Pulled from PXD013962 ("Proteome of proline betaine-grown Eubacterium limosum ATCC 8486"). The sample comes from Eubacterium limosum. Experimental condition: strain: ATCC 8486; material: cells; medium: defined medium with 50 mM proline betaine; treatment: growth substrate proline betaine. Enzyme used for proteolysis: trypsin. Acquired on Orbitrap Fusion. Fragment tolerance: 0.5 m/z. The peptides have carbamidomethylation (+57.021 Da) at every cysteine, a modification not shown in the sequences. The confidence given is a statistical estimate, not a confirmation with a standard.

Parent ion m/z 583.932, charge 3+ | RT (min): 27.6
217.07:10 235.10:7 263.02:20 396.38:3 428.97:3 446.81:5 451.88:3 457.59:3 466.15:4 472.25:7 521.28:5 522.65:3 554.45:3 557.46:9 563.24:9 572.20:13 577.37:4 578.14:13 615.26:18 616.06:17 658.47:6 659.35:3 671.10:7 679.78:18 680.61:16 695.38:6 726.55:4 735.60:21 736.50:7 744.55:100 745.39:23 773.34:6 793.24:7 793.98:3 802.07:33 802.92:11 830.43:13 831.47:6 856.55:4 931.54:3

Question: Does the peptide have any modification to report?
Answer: No, none to report.

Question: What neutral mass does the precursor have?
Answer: 1748.774 Da, from (m/z − 1.00728) × 3.

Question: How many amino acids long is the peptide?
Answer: 15 residues.

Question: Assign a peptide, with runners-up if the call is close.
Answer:
1. FDEEGKLTGDGCFFK (0.99)

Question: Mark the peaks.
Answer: 235.10 a2; 263.02 b2; 466.15 y8++; 521.28 b4; 615.26 y11++; 658.47 y5; 659.35 y5 M+1; 679.78 y12++; 735.60 y13-H2O++; 744.55 y13++; 773.34 y6; 802.07 y14++; 830.43 y7; 831.47 y7 M+1; 931.54 y8

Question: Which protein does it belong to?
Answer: ABC transporter substrate-binding protein (PTZ04_10060, A0ABT5URK6), residues 77 to 91; the same sequence is also encoded elsewhere (other genes: 2).